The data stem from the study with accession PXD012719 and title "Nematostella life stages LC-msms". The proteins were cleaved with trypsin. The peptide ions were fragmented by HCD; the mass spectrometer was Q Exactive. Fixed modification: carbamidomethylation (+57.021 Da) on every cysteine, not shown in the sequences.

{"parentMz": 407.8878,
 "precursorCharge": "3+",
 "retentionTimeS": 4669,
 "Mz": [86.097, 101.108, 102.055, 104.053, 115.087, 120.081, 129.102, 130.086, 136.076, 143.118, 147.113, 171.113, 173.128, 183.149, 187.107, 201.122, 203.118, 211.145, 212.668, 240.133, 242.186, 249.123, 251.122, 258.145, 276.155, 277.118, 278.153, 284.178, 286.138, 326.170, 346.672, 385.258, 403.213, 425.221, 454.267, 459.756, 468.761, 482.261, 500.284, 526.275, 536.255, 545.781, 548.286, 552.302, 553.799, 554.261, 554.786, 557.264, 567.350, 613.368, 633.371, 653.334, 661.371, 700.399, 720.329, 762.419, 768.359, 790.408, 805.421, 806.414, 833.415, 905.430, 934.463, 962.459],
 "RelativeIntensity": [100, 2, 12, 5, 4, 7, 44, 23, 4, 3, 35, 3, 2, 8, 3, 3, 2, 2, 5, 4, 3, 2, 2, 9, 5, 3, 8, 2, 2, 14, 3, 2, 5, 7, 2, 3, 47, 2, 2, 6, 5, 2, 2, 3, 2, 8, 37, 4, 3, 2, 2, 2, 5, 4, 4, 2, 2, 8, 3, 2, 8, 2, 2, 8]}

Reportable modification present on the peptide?
None to report.

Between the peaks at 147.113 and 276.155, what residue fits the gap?
Taking the difference yields 129.042, in agreement with glutamate (E), residue mass 129.043.

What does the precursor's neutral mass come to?
1220.642 Da [(m/z − 1.00728) × 3].

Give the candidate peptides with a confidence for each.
{"LGDIRDYLEK": "almost certain, 99%"}

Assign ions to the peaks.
[(86.10, "immonium L/I"), (101.11, "immonium K"), (102.06, "immonium E"), (129.10, "y1-18"), (130.09, "y1-17"), (136.08, "immonium Y"), (143.12, "a2"), (147.11, "y1"), (171.11, "b2"), (258.15, "a3"), (276.16, "y2"), (286.14, "b3"), (403.21, "y6-18^2"), (459.76, "y7-18^2"), (468.76, "y7^2"), (526.28, "y8^2"), (545.78, "y9-18^2"), (548.29, "int IRDY"), (552.30, "y4"), (554.79, "y9^2"), (805.42, "y6-18"), (833.42, "b7")]

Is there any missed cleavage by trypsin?
Missed cleavages: 1; C-terminal to R5.